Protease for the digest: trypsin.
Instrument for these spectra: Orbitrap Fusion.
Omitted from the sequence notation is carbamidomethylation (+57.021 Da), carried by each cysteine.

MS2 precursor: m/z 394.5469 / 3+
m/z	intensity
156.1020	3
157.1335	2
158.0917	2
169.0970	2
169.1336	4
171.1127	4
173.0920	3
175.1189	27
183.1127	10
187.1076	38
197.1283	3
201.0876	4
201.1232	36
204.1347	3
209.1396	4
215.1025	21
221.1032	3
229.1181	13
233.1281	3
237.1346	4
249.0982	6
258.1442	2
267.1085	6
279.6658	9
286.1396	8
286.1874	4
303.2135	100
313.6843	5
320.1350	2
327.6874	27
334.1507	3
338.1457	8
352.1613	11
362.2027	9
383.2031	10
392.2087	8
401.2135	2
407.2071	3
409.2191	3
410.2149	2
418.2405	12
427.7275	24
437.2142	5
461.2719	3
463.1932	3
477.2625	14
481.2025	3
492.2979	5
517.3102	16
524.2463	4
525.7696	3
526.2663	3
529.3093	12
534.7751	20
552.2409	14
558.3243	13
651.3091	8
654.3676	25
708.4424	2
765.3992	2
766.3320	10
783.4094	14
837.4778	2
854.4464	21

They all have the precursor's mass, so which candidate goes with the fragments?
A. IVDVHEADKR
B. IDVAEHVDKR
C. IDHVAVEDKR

B, IDVAEHVDKR. A count of matched b and y ions gives 6 for A, 13 for B and 7 for C.

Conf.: high
Peak labels:
- y1-NH3, 158.09
- int. VA, 171.11
- int. AE-CO, 173.09
- y1, 175.12
- int. DV-CO, 187.11
- int. AE, 201.09
- a2, 201.12
- int. HV-CO, 209.14
- int. DV, 215.10
- b2, 229.12
- int. HV, 237.13
- int. EH-H2O, 249.10
- int. EH, 267.11
- int. DVA, 286.14
- y2-NH3, 286.19
- y2, 303.21
- int. AEH-H2O, 320.14
- y5++, 327.69
- int. AEH, 338.15
- int. HVD, 352.16
- y6-H2O++, 383.20
- y6++, 392.21
- y3-NH3, 401.21
- y3, 418.24
- y7++, 427.73
- int. VAEH, 437.21
- y8++, 477.26
- int. EHVD, 481.20
- y4, 517.31
- y9-H2O++, 525.77
- y9-NH3++, 526.27
- y9++, 534.78
- y5, 654.37
- y6-H2O, 765.40
- y6, 783.41
- y7, 854.45